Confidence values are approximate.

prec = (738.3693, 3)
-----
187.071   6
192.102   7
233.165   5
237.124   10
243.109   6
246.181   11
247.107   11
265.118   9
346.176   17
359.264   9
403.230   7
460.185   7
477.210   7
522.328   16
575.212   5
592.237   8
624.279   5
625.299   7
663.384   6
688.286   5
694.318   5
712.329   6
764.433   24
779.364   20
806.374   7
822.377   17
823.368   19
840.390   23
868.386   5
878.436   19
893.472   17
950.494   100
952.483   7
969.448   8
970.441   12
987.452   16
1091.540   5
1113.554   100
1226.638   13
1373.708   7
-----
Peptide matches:
- YTVFNSQFLYGENQYLVK, probability 99%
Elemental formula: C105H149N23O30 | Intensity explained: 78% | Bonds covered: 12 of 17 | Residues whose order the peaks leave open: Y1-T2, V3-N5, N13-Q14, V17-K18
Fragment matches:
ion	m/z
y8	950.494
y9	1113.554
y6	764.433
b7	840.390
b7-NH3	823.368
y7	893.472
b3-H2O	346.176
b7-H2O	822.377
b8	987.452
y4	522.328
y10	1226.638
b2-H2O	247.107
y2	246.181
a2	237.124
y3	359.264
b2	265.118
b8-H2O	969.448
int FNSQ	477.210
y11	1373.708
b5	625.299
int GE	187.071
int NQ	243.109
b6	712.329
b6-H2O	694.318

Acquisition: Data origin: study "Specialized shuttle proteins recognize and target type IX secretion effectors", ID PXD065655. The sample was taken from Flavobacterium johnsoniae. Sample details: strain: CJ1827 (streptomycin-resistant derivative of ATCC 17061); material: cell lysate; medium: Casitone Yeast Extract (CYE); extract: anti-GFP co-immunoprecipitation after DSSO cross-linking. Proteolysis: trypsin. Instrument used: Q Exactive Plus. Multiply charged fragments may be listed at their singly charged m/z, since the data were charge-deconvoluted.